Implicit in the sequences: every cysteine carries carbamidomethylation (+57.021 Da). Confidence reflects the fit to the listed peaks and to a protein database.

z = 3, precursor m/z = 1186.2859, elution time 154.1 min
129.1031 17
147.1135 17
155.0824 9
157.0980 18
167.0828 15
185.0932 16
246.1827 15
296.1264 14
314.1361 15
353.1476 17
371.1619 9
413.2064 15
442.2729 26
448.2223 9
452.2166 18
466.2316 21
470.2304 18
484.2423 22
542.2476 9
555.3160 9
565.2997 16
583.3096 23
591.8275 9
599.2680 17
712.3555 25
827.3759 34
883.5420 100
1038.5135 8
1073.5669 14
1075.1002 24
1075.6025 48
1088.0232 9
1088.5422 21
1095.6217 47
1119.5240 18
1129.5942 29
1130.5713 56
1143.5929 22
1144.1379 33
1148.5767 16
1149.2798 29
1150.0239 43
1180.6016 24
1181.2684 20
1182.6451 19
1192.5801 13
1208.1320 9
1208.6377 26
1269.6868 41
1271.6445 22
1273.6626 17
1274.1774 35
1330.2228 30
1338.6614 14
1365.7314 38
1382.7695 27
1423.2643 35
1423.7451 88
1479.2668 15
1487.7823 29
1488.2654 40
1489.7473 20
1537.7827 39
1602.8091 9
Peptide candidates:
1. IGPSEVEN(+0.98)ALMEHPAVVETAVISSPDPVRGEVVK: 90%
Modified residues: deamidation on N8; Molecular formula: C155H254N40O53S; Share of listed intensity explained: 56%; Bond coverage: 15 of 33; Protein: Acyl-coenzyme A synthetase ACSM2A, mitochondrial (ACSM2A, Q08AH3); Measured neutral mass: 3555.836 Da; Residues whose order the peaks leave open: I1-E5, M11-H13, P14-A20, P25-D26, P27-V32
Matched peaks: 147.11 (y1) | 246.18 (y2) | 883.54 (y8) | 442.27 (y8++) | 1095.62 (y10) | 1182.65 (y11) | 591.83 (y11++) | 1269.69 (y12) | 1382.77 (y13) | 1075.10 (y21++) | 1273.66 (y24++) | 1330.22 (y25++) | 1365.73 (y26++) | 1423.26 (y27++) | 1487.78 (y28++) | 484.24 (b5) | 583.31 (b6) | 712.36 (b7) | 827.38 (b8) | 1038.51 (b20++) | 1088.02 (b21++) | 129.10 (y1-H2O) | 1479.27 (y28-NH3++) | 466.23 (b5-H2O) | 565.30 (b6-H2O) | 1271.64 (b25-NH3++) | 555.32 (a6) | 1180.60 (prec-NH3+++) | 155.08 (int GP) | 157.10 (int PS-CO) | 167.08 (int PS-H2O) | 185.09 (int PS) | 296.13 (int PSE-H2O) | 314.14 (int PSE) | 413.21 (int PSEV) | 542.25 (int PSEVE) | 1075.60 (y21++ 13C)

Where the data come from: The sample was obtained from Homo sapiens. Experimental condition: method: Q Exactive, LC-MS/MS. Proteins were digested with trypsin. Ions fragmented via HCD.